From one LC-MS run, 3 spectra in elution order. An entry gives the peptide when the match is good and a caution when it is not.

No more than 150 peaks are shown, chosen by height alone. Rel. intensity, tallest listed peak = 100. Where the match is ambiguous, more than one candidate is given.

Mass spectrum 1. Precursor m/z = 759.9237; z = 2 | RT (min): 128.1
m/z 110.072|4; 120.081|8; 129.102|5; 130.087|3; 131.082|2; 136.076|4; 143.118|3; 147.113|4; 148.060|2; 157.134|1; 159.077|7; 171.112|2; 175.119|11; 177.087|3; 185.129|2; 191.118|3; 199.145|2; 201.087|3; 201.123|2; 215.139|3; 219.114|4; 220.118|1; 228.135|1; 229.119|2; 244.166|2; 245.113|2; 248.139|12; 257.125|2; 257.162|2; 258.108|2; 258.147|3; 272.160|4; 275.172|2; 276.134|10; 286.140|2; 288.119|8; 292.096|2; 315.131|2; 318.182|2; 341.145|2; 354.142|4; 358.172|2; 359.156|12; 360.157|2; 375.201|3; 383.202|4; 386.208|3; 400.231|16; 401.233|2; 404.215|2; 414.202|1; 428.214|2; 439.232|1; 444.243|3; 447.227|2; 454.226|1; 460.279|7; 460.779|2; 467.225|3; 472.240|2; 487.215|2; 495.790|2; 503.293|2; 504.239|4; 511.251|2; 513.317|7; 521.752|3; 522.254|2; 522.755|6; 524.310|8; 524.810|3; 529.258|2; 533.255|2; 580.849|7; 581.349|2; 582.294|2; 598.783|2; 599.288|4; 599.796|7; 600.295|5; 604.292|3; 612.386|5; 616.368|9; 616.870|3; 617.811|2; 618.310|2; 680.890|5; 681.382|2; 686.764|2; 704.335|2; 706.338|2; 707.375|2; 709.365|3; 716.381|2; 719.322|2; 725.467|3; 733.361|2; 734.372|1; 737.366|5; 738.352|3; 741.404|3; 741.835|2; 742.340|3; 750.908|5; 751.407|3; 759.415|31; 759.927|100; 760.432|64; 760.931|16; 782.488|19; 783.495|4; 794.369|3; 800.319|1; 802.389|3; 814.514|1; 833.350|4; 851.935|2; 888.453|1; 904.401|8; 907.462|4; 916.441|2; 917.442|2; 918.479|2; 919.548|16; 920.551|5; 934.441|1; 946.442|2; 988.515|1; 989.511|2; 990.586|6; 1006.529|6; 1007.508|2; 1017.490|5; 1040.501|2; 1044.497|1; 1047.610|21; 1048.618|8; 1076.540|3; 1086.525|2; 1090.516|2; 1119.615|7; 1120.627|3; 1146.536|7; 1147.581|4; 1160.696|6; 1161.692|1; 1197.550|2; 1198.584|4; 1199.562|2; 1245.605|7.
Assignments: no ion series assigned
Leading candidate: no confident match

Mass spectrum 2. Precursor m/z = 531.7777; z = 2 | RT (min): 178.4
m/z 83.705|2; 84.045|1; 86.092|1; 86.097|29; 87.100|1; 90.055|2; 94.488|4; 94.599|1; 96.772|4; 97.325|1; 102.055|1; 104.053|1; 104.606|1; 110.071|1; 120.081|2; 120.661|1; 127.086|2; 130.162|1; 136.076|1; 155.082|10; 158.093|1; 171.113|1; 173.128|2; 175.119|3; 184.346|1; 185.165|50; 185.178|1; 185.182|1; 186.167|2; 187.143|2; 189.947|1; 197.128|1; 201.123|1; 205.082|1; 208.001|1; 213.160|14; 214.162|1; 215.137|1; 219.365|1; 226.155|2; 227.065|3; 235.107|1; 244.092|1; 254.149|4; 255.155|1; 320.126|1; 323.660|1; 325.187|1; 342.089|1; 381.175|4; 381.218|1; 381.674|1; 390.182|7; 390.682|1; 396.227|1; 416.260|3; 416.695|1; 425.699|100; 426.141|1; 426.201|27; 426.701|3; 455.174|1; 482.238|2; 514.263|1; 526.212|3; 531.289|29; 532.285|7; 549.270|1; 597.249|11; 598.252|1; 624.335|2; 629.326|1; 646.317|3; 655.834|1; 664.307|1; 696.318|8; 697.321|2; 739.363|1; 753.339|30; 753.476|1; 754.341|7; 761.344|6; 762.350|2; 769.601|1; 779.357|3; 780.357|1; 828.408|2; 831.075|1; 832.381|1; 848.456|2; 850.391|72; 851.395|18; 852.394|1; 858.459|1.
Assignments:
ion	m/z
y1+ +A	90.055
y2+ +D	205.082
y3+ +D[Cation:Na]	342.089
y4+ +L	455.174
y5+ +A	526.212
y6+ +A	597.249
y7+ +V	696.318
y8+ +G	753.339
y9+ +P	850.391
b2+ +VL	213.160
y9-H2O+	832.381
a2+	185.165
internal PG-CO	127.086
internal PG	155.082
internal VA	171.113
internal PGV	254.149
internal PGVA	325.187
internal PGVAA	396.227
Imm-L/I	86.097
Imm-L/I isotope	87.100
a2+ isotope	186.167
b2+ isotope	214.162
internal PGV isotope	255.155
y6+ isotope	598.252
y7+ isotope	697.321
y8+ isotope	754.341
y9+ isotope	851.395
y9+ 2nd isotope	852.394
Leading candidate: VLPGVAALDDA with a sodium ion in place of a proton (+21.982 Da); the site is not settled - 0.90

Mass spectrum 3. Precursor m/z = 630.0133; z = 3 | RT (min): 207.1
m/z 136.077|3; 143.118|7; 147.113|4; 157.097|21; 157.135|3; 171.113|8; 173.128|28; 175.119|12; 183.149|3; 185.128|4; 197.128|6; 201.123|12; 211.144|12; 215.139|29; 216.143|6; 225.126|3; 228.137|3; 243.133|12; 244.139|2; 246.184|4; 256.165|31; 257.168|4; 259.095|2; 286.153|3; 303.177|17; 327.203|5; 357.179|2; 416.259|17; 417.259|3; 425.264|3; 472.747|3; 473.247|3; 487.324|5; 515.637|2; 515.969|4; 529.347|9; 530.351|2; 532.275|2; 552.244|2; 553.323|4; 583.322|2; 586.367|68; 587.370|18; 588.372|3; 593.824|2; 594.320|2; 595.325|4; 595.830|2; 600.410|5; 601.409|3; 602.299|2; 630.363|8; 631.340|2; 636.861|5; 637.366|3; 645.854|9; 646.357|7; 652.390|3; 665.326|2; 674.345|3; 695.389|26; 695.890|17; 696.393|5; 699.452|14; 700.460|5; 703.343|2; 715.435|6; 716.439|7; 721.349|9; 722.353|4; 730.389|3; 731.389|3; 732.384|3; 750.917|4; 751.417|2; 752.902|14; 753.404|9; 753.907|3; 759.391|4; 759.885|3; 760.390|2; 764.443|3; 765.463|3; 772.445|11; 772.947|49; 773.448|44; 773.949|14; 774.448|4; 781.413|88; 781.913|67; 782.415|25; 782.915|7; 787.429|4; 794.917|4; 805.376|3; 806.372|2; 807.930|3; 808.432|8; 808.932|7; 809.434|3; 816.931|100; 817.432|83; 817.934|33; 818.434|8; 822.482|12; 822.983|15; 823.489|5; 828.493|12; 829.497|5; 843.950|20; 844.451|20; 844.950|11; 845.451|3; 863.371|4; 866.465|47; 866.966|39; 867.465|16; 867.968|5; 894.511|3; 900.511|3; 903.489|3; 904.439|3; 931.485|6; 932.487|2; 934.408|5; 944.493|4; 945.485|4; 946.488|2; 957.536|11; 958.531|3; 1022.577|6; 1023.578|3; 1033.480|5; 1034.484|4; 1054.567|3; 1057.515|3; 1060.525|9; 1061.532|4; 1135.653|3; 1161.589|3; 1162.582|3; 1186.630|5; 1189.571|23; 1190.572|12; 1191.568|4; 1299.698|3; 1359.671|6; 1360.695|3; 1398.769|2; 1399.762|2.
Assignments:
ion	m/z
y1+ +R	175.119
y2+ +Q	303.177
y3+ +L	416.259
y12++	752.902
y13++ +G	781.413
y14++ +A	816.931
y15++ +V	866.465
b2+ +GV	157.097
b3+ +V	256.165
b4+ +A	327.203
y2-NH3+	286.153
y14-H2O++	807.930
b3+ isotope	257.168
y3+ isotope	417.259
y12++ isotope	753.404
y12++ 2nd isotope	753.907
y13++ isotope	781.913
y13++ 2nd isotope	782.415
y13++ 3rd isotope	782.915
y14++ isotope	817.432
y14++ 2nd isotope	817.934
y14++ 3rd isotope	818.434
y15++ isotope	866.966
y15++ 2nd isotope	867.465
y15++ 3rd isotope	867.968
Leading candidate: GVVAGDRPQRLAETLQR and a sodium ion in place of a proton (+21.982 Da), position not fixed by the fragments - 0.40

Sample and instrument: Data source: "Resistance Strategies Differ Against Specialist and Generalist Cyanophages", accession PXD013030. Experimental condition: organism: Synechococcus; treatment: cyanophage infection. Proteins were digested with trypsin. The instrument was Q Exactive, and the fragmentation method was HCD.